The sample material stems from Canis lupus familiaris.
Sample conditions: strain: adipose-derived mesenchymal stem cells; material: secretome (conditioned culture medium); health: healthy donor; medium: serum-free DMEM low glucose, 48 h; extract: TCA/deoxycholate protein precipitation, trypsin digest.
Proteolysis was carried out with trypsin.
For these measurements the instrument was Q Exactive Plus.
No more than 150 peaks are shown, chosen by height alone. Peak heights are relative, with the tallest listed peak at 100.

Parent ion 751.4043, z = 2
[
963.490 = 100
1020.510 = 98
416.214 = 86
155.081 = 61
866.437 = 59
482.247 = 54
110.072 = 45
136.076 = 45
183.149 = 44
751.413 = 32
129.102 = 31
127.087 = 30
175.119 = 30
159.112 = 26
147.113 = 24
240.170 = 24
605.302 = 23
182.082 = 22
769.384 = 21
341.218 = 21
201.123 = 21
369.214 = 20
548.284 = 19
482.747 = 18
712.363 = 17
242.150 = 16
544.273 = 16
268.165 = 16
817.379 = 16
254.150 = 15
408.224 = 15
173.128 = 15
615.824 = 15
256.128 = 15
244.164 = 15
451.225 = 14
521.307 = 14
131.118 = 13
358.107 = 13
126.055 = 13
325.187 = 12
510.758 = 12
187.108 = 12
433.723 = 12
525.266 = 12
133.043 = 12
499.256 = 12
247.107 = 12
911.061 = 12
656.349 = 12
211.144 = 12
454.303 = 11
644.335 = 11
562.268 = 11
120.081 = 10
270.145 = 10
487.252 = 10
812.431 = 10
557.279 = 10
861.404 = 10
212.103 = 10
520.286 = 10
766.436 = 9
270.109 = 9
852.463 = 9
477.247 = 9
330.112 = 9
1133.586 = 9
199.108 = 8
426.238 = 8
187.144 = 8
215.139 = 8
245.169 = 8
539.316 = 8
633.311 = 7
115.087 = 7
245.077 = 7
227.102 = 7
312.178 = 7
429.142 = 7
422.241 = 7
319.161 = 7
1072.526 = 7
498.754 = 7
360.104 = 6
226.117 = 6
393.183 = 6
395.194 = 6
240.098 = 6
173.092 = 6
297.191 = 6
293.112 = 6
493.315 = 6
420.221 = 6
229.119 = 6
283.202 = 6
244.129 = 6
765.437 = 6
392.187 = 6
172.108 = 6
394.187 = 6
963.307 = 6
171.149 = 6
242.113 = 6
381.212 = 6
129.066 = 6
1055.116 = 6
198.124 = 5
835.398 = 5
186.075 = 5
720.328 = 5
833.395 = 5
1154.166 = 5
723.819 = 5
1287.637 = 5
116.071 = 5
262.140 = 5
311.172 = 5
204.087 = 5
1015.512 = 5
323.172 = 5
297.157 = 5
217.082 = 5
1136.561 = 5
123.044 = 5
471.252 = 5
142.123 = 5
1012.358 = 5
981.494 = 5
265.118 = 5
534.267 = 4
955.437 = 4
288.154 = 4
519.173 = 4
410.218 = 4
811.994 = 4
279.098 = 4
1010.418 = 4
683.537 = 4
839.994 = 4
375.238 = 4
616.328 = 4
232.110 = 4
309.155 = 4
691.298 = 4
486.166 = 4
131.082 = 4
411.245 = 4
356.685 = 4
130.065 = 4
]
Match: LTGPIGPPGPAGAPGDK
ID confidence: 99%
Also possible: none close
Precursor error: +0.3 ppm
Intensity explained: 42%
Bond coverage: 14 of 16
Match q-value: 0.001
Measured neutral mass: 1500.794 Da
Peak annotations:
m/z 147.113: y1
m/z 262.140: y2
m/z 319.161: y3
m/z 416.214: y4
m/z 487.252: y5
m/z 544.273: y6
m/z 712.363: y8
m/z 356.685: y8^2
m/z 769.384: y9
m/z 866.437: y10
m/z 433.723: y10^2
m/z 963.490: y11
m/z 482.247: y11^2
m/z 1020.510: y12
m/z 510.758: y12^2
m/z 1133.586: y13
m/z 615.824: y14^2
m/z 644.335: y15^2
m/z 215.139: b2
m/z 369.214: b4
m/z 539.316: b6
m/z 129.102: y1-18
m/z 244.129: y2-18
m/z 254.150: b3-18
m/z 521.307: b6-18
m/z 187.144: a2
m/z 244.164: a3
m/z 341.218: a4
m/z 226.117: internal GPA
m/z 256.128: internal TGP
m/z 268.165: internal GPI
m/z 270.109: internal PGD
m/z 297.157: internal PAGA
m/z 309.155: internal GPPG
m/z 323.172: internal PGPA
m/z 325.187: internal GPIG
m/z 420.221: internal PPGPA
m/z 477.247: internal PPGPAG
m/z 482.747: y11^2+i
m/z 616.328: y14^2+i